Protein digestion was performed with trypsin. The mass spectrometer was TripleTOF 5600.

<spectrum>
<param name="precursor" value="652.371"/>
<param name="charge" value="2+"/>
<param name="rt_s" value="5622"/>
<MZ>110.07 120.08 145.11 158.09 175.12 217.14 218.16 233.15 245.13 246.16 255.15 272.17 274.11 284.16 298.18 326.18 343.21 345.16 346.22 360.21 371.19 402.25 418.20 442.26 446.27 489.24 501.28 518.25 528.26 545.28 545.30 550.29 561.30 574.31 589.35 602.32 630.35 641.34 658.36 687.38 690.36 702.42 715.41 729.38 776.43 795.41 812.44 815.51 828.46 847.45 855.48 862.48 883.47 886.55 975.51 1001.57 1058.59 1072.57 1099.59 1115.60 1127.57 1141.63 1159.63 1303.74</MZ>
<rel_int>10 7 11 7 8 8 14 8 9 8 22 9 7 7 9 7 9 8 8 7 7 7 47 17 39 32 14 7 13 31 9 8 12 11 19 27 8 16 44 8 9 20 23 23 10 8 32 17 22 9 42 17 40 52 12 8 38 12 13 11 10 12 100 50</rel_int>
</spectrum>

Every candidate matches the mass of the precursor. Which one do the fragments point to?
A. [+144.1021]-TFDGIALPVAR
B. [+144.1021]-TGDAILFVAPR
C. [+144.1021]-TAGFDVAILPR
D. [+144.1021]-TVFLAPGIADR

Option B: [+144.1021]-TGDAILFVAPR.

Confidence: 0.99
Peak labels:
m/z 886.55: y8
m/z 418.20: b3
m/z 1058.59: y10
m/z 489.24: b4
m/z 602.32: b5
m/z 715.41: b6
m/z 255.15: y2-17
m/z 702.42: y6
m/z 589.35: y5
m/z 862.48: b7
m/z 815.51: y7
m/z 218.16: a1
m/z 272.17: y2
m/z 343.21: y3
m/z 246.16: b1
m/z 175.12: y1
m/z 1001.57: y9
m/z 326.18: y3-17
m/z 158.09: y1-17
m/z 120.08: immonium F